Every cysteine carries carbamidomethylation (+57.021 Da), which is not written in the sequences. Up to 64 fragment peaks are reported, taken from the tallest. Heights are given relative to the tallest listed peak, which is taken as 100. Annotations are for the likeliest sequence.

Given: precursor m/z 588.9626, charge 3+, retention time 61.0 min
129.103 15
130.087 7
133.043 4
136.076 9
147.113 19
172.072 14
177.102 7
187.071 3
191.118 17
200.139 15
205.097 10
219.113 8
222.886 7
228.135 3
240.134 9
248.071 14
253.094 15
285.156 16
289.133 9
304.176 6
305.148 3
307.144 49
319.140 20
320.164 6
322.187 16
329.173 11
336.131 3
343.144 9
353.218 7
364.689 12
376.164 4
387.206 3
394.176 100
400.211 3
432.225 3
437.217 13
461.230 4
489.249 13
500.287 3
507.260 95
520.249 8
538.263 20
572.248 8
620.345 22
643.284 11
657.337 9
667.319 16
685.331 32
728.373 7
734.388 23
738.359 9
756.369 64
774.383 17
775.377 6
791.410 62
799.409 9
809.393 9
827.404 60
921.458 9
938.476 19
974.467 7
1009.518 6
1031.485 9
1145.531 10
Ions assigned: 147.113 [y(1)] | 307.144 [y(2)] | 394.176 [y(3)] | 507.260 [y(4)] | 620.345 [y(5)] | 734.388 [y(6)] | 791.410 [y(7)] | 938.476 [y(8)] | 1009.518 [y(9)] | 322.187 [b(3)] | 437.217 [b(4)] | 219.113 [b(4)++] | 538.263 [b(5)] | 685.331 [b(6)] | 756.369 [b(7)] | 827.404 [b(8)] | 974.467 [b(9)] | 1031.485 [b(10)] | 1145.531 [b(11)] | 129.103 [y(1)-H2O] | 130.087 [y(1)-NH3] | 289.133 [y(2)-H2O] | 376.164 [y(3)-H2O] | 489.249 [y(4)-H2O] | 774.383 [y(7)-NH3] | 387.206 [y(7)-H2O++] | 921.458 [y(8)-NH3] | 461.230 [y(8)-NH3++] | 304.176 [b(3)-H2O] | 520.249 [b(5)-H2O] | 667.319 [b(6)-H2O] | 738.359 [b(7)-H2O] | 809.393 [b(8)-H2O] | 657.337 [a(6)] | 728.373 [a(7)] | 799.409 [a(8)] | 172.072 [GN internal] | 177.102 [FG-CO internal] | 200.139 [NI-CO internal] | 205.097 [FG internal] | 228.135 [NI internal] | 248.071 [SC internal] | 253.094 [HD internal] | 285.156 [GNI internal] | 319.140 [FGN internal] | 320.164 [TFA internal] | 432.225 [FGNI internal] | 133.043 [C(cam) immonium]
Candidate: ALHDTFAAFGNILSCK [0.99]
Chemical formula: C79H121N21O23S | Monoisotopic mass: 1763.8665 Da | Backbone bonds with an ion: 13 of 15 | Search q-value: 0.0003 | Neutral mass: 1763.866 Da

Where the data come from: Biological source: Verticillium dahliae JR2. Recorded for this sample: strain: JR2; material: mycelium; medium: simulated xylem medium (liquid); time: 2 days. For digestion, trypsin was used. The spectra come from Q Exactive HF, and fragmentation was by HCD.